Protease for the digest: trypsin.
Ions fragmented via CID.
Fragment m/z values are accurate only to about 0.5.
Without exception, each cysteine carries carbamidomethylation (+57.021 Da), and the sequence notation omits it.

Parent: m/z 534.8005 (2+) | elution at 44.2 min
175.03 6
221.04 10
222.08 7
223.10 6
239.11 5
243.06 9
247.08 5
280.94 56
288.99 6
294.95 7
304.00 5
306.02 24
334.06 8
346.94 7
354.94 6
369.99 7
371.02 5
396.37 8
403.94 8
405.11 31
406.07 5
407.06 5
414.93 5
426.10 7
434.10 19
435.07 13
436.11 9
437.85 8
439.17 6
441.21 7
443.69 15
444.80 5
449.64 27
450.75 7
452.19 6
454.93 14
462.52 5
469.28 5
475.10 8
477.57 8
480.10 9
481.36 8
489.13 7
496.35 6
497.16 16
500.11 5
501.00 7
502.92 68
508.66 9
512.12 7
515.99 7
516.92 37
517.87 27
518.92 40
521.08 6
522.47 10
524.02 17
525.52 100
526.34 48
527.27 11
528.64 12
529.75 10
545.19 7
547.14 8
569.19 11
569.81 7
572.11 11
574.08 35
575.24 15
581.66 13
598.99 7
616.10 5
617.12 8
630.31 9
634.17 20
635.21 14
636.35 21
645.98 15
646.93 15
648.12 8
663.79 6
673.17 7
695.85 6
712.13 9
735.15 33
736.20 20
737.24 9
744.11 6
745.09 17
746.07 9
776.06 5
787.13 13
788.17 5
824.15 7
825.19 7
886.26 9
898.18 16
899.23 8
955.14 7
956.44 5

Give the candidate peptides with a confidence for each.
LGYTSLSLSK
Est. probability: 99%

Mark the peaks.
434.10 -> y4, 547.14 -> y5 +L, 634.17 -> y6 +S, 735.15 -> y7 +T, 898.18 -> y8 +Y, 449.64 -> y8^2+, 334.06 -> b3 +LGY, 435.07 -> b4 +T, 616.10 -> y6-H2O, 306.02 -> a3, 407.06 -> a4, 525.52 -> parent-H2O^2+, 736.20 -> y7 isotope, 899.23 -> y8 isotope

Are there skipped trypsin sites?
None.

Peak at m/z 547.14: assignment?
It is y5 at m/z 547.14: the last 5 residues (LSLSK), charge 1+.

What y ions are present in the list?
y4, y5, y6, y7 and y8.